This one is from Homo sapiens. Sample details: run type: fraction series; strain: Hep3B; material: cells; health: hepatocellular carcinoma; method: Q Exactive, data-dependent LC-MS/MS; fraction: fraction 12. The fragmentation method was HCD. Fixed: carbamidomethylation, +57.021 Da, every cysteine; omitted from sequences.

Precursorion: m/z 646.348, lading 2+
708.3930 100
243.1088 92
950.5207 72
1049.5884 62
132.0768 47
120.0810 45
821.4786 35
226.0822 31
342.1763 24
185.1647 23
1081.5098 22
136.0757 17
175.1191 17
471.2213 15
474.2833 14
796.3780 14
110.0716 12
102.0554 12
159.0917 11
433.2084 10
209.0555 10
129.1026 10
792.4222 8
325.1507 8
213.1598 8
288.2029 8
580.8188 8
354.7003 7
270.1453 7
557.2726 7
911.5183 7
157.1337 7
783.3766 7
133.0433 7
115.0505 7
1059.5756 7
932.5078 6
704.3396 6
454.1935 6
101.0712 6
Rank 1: NQVELPHWLR, very high, 99%
Formula: C59H90N18O15
Bonds covered: 7 of 9
From protein: Phosphatidylserine decarboxylase proenzyme, mitochondrial (PISD, Q9UG56)
Location: 127-136
Taxon: Homo sapiens
Interpreted peaks:
mz,ion
101.0712,imm(Q)
102.0554,imm(E)
110.0716,imm(H)
159.0917,imm(W)
175.1191,y1
226.0822,b2-NH3
243.1088,b2
288.2029,y2
325.1507,b3-NH3
342.1763,b3
354.7003,y5^2+
454.1935,b4-NH3
471.2213,b4
474.2833,y3
580.8188,y9-NH3^2+
708.3930,y5
821.4786,y6
932.5078,y7-H2O
950.5207,y7
1049.5884,y8